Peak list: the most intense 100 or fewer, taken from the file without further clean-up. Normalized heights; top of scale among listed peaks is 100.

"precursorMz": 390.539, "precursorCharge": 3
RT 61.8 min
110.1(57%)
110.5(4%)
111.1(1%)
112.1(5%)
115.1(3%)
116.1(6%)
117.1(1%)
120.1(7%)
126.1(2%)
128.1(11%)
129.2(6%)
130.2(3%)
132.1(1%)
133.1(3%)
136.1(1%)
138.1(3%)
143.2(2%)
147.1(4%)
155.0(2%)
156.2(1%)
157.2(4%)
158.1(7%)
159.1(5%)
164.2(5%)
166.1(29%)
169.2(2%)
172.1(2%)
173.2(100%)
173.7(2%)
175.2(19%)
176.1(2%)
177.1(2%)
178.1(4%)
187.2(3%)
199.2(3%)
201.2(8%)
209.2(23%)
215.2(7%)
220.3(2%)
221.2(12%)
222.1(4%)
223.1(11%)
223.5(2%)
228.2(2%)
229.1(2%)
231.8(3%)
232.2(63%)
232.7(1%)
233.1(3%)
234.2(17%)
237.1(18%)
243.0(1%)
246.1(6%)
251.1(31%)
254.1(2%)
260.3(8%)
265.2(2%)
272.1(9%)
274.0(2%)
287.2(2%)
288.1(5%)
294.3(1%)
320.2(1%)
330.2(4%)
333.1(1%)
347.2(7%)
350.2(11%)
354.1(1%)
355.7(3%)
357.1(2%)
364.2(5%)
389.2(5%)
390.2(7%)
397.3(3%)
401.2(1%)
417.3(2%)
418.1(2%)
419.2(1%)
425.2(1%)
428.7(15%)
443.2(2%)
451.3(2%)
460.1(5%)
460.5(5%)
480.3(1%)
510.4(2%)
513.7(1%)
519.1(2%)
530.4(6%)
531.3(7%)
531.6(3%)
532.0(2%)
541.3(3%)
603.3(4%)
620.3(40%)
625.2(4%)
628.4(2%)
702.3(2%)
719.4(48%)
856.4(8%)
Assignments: y1 +R = 175.2 | y2 +G = 232.2 | y3 +D = 347.2 | y5 +C(cam)L = 620.3 | y6 +V = 719.4 | y7 +H = 856.4 | y7^2 = 428.7 | b2 +SL = 201.2 | y1-18 = 157.2 | y2-17 = 215.2 | y3-17 = 330.2 | a2 = 173.2 | H immonium = 110.1
Likeliest peptide: SLIHVC(cam)LDGR
Certainty: very strong
Molecular formula: C49H84N16O15S | Backbone bonds with an ion: 7 of 9 | Protein: phosphoglycerate mutase (2,3-diphosphoglycerate-independent) (AB1Y20_001712, A0AB34KCV0) | Precursor neutral mass: 1168.595 Da | Residues whose order the peaks leave open: S1-L2, C6-L7

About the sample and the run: The biological source of the sample is Prymnesium parvum. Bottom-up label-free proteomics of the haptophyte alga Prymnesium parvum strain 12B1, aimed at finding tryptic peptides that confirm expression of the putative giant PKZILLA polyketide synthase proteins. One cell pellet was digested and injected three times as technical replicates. Proteolysis was carried out with trypsin. Instrument used: Orbitrap Fusion. Fragmentation used: HCD. MS2 resolution: low (0.5 m/z tolerance).